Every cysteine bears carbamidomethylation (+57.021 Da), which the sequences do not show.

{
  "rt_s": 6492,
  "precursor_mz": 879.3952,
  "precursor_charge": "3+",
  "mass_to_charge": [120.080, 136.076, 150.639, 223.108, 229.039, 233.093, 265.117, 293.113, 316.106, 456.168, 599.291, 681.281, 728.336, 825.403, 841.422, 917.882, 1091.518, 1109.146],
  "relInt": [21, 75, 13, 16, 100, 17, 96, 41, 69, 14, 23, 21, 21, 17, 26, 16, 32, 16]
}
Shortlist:
1. EYYSEADASHCIQQILEAVLHC [fairly high]
Modifications: only the fixed ones; Theoretical neutral mass: 2635.1683 Da; Mass error: -1.7 ppm; Share of listed intensity explained: 58%; Bond coverage: 6 of 21; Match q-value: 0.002; Observed mass: 2635.164 Da
Marked peaks:
- 265.117: a2+
- 136.076: Y immonium
- 316.106: y2+
- 293.113: b2+
- 841.422: y7+
- 599.291: y5+
- 728.336: y6+
- 456.168: b3+

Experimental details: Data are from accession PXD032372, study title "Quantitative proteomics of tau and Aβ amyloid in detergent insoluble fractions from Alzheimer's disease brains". The sample was obtained from Homo sapiens. Experimental condition: material: frontal cortex; clinical group: Alzheimer's disease. Proteolysis: trypsin. Peptides were fragmented with HCD and the spectra were recorded on Orbitrap Eclipse.